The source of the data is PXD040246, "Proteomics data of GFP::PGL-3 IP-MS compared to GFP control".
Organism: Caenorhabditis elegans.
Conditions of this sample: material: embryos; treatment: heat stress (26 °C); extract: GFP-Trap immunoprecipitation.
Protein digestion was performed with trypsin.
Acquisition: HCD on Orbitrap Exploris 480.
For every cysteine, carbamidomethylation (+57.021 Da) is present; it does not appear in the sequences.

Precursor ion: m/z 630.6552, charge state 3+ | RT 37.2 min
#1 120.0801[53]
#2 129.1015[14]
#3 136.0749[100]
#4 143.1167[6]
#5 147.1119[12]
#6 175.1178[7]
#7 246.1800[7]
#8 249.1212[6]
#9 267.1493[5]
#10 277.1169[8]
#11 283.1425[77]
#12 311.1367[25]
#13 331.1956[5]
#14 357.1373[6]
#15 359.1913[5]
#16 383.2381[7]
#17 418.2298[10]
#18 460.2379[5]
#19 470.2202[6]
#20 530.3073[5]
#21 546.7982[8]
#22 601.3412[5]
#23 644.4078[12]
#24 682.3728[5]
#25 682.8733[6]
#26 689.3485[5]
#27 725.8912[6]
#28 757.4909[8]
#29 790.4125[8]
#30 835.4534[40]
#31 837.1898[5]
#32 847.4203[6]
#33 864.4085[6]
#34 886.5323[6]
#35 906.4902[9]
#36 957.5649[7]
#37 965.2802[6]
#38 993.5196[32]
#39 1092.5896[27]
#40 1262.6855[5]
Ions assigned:
* 147.1119 = y1
* 246.1800 = y2
* 383.2381 = y3
* 530.3073 = y4
* 601.3412 = y5
* 835.4534 = y7
* 418.2298 = y7^2+
* 906.4902 = y8
* 993.5196 = y9
* 1092.5896 = y10
* 546.7982 = y10^2+
* 1262.6855 = y12
* 682.3728 = y13^2+
* 725.8912 = y14^2+
* 790.4125 = y15^2+
* 311.1367 = b2
* 129.1015 = y1-H2O
* 283.1425 = a2
* 249.1212 = internal-FE-CO
* 277.1169 = internal-FE
* 359.1913 = internal-STGI
* 689.3485 = internal-PHAFHV
* 120.0801 = Imm-F
* 136.0749 = Imm-Y
* 682.8733 = y13^2+ 13C
Top hit: YFESTGIVSAPHAFHVK
Assignment confidence: 99%
Theoretical neutral mass: 1888.9472 Da
Mass error: -1.8 ppm
Matched intensity: 84%
Bonds covered: 13 of 16
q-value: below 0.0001
Species: Caenorhabditis elegans
Precursor neutral mass: 1888.944 Da
Residues the ladder does not order: Y1-F2, G6-I7, P11-H12